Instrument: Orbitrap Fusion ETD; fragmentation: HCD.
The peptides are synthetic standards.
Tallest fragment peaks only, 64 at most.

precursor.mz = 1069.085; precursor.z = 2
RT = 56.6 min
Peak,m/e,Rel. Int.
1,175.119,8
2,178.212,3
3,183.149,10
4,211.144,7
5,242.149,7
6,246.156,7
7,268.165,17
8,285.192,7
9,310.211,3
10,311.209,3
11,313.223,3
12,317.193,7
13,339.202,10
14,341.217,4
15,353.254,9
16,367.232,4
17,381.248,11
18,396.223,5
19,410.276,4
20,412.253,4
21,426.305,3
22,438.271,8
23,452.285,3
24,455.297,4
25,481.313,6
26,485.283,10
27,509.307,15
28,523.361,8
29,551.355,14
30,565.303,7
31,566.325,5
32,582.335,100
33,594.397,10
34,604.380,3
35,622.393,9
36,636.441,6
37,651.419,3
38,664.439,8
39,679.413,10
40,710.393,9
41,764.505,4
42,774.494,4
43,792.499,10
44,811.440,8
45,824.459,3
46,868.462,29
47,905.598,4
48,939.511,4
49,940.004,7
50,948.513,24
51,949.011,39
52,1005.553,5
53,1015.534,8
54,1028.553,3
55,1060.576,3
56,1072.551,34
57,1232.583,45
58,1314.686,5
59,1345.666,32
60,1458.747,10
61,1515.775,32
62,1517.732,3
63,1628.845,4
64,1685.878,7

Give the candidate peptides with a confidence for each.
GALPLGLGLLC(cam)GFGTQPPAAAR 0.99

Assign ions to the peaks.
* 175.119 = y1
* 183.149 = LP-CO internal
* 211.144 = LP internal
* 242.149 = b3
* 246.156 = y2
* 268.165 = PLG internal
* 311.209 = a4
* 317.193 = y3
* 339.202 = b4
* 341.217 = LGLG internal
* 381.248 = LPLG internal
* 438.271 = PLGLG internal
* 452.285 = b5
* 481.313 = a6
* 485.283 = y5
* 509.307 = b6
* 551.355 = PLGLGL internal
* 565.303 = y6-NH3
* 582.335 = y6
* 594.397 = a7
* 604.380 = b7-H2O
* 622.393 = b7
* 651.419 = a8
* 679.413 = b8
* 710.393 = y7
* 764.505 = a9
* 792.499 = b9
* 811.440 = y8
* 868.462 = y9
* 939.511 = y19-H2O²⁺
* 940.004 = y19-NH3²⁺
* 948.513 = y19²⁺
* 949.011 = y19²⁺ isotope
* 1015.534 = y10
* 1060.576 = precursor-NH3²⁺
* 1072.551 = y11
* 1232.583 = y12
* 1345.666 = y13
* 1458.747 = y14
* 1515.775 = y15
* 1628.845 = y16
* 1685.878 = y17

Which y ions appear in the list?
y1, y2, y3, y5, y6, y7, y8, y9, y10, y11, y12, y13, y14, y15, y16, y17 and y19.

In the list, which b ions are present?
b3, b4, b5, b6, b7, b8 and b9.

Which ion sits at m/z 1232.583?
The peak at m/z 1232.583 is assigned to y12, which represents the last 12 residues (CGFGTQPPAAAR), charge 1+.